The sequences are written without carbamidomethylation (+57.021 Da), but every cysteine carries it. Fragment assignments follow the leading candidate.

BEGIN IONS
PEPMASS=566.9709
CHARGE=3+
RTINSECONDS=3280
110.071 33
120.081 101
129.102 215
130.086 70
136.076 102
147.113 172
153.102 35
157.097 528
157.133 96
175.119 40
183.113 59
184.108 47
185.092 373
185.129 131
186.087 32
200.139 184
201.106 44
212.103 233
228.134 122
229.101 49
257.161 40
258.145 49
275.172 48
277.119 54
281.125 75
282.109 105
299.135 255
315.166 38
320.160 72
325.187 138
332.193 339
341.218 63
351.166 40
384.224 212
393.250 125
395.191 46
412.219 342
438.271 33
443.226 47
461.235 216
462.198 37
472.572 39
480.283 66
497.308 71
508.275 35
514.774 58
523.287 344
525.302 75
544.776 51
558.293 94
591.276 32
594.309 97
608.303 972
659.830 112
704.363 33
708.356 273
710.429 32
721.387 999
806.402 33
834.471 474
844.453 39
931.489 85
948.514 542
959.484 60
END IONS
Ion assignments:
175.12: y1+ +R
544.78: y9++
594.31: y10++ +V
659.83: y11++ +M
708.36: y12++ +P
472.57: y12+++
185.13: b2+ +AL
710.43: b7+
157.13: a2+
Peptide call: ALVPMVVEQTNRGER [strong]
Mods: none
Molecular formula: C71H123N23O23S
Mass error: +1.5 ppm
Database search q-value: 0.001
Order not fixed by the main ion series: A1-L2, E8-E14
Probably co-isolated: SPNLIFEGQK/2 at m/z 566.80, with y1+ 147.11, b2+ 185.09, y2+ 275.17, b3+ 299.14, y3+ 332.19, b4+ 412.22, y4+ 461.24, b5+ 525.30, y5+ 608.30, y6+ 721.39, y7+ 834.47, y8+ 948.51

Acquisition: The enzyme used for digestion was trypsin. Fragmentation by HCD; spectra measured on Orbitrap Exploris 480.